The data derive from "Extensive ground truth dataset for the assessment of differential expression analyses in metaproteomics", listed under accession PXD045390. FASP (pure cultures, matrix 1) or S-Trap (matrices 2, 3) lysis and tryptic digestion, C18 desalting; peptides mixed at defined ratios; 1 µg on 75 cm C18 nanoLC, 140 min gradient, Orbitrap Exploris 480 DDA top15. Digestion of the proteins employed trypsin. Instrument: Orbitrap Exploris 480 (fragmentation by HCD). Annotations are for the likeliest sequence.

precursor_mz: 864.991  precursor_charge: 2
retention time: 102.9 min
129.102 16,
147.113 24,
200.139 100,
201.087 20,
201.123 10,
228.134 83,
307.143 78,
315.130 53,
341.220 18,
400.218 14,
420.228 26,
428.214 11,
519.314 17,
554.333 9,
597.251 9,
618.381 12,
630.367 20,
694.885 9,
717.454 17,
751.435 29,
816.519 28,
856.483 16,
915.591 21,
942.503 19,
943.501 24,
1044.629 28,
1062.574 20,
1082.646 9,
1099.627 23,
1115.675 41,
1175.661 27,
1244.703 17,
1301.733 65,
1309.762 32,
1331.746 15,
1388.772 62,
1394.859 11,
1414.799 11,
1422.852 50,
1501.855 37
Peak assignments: 147.113 y1 +K; 307.143 y2 +C(cam); 420.228 y3 +I; 630.367 y5 +PI; 1062.574 y8 +FRE; 1175.661 y9 +I; 1331.746 y11 +GV; 1388.772 y12 +G; 694.885 y12++; 1501.855 y13 +L; 751.435 y13++; 228.134 b2 +NI; 341.220 b3 +L; 554.333 b6 +GGV; 1099.627 b10; 1309.762 b12 +PI; 1422.852 b13 +I; 129.102 y1-H2O; 200.139 a2; 1394.859 a13; 856.483 parent-NH3++
Top hit: NILGGVIFREPIIC(cam)K
Posterior probability: 99%
Modifications: carbamidomethylation on C14; Calculated monoisotopic mass: 1727.9756 Da; Intensity explained: 62%; Precursor neutral mass: 1727.967 Da; Order not fixed by the main ion series: N1-I2, G5-V6, F8-E10, P11-I12